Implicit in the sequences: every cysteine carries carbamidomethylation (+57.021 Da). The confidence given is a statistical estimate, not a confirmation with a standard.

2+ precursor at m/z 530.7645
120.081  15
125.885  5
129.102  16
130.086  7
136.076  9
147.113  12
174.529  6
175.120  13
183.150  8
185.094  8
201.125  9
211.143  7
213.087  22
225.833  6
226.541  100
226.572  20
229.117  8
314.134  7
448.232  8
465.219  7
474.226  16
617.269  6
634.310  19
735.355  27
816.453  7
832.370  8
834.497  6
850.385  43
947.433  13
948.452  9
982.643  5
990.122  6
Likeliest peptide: LPDTWSWR - 99%
PTMs: none | Monoisotopic mass: 1059.5138 Da | Matched intensity: 38% | Backbone bonds with an ion: 6 of 7 | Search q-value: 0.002 | Neutral mass: 1059.514 Da | Specificity: one end was not made by the enzyme | Residues the ladder does not order: S6-W7
Peak annotations: 175.120 -> y1, 183.150 -> a2, 211.143 -> b2, 314.134 -> PDT internal, 448.232 -> y3, 465.219 -> y7-H2O++, 474.226 -> y7++, 634.310 -> y4, 735.355 -> y5, 832.370 -> y6-H2O, 850.385 -> y6, 947.433 -> y7

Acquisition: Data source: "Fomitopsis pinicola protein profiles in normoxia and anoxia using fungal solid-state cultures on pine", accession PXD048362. The sample was obtained from Fomitopsis pinicola. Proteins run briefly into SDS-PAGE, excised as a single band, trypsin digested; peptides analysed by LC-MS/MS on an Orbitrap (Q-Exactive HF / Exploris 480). Protease: trypsin. The instrument was Orbitrap Exploris 480.